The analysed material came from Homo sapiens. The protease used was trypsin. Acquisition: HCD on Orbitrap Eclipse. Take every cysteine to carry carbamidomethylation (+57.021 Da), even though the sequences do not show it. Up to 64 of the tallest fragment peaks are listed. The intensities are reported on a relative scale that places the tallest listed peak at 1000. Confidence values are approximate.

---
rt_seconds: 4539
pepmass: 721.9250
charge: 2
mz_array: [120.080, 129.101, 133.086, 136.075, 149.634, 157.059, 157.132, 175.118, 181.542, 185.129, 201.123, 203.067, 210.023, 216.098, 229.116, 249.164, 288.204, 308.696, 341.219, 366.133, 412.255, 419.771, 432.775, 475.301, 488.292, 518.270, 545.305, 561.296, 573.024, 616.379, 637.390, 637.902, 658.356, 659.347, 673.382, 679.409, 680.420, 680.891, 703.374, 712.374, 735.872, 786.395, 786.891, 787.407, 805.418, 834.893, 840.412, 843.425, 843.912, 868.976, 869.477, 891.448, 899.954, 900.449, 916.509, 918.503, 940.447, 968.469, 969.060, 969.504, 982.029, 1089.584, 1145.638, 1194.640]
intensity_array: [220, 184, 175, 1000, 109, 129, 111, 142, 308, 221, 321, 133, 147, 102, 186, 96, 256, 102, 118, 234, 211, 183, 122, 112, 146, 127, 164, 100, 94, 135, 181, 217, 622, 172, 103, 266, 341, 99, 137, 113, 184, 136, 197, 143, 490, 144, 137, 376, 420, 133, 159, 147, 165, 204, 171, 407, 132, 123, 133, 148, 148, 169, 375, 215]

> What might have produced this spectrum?
IALGGLLFPASN(deam)LR
Assignment confidence: fairly high

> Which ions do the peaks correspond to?
immonium F: 120.080
a2: 157.132
y1: 175.118
b2: 185.129
y2: 288.204
internal LGGL: 341.219
b5: 412.255
y5: 561.296
y6: 658.356
y7-H2O: 787.407
y7: 805.418
y8: 918.503
y11: 1145.638

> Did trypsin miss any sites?
There are none.

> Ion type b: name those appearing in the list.
b2 and b5.

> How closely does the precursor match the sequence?
Calculated m/z: 721.9219; error: +4.3 ppm.

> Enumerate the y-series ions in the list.
y1, y2, y5, y6, y7, y8 and y11.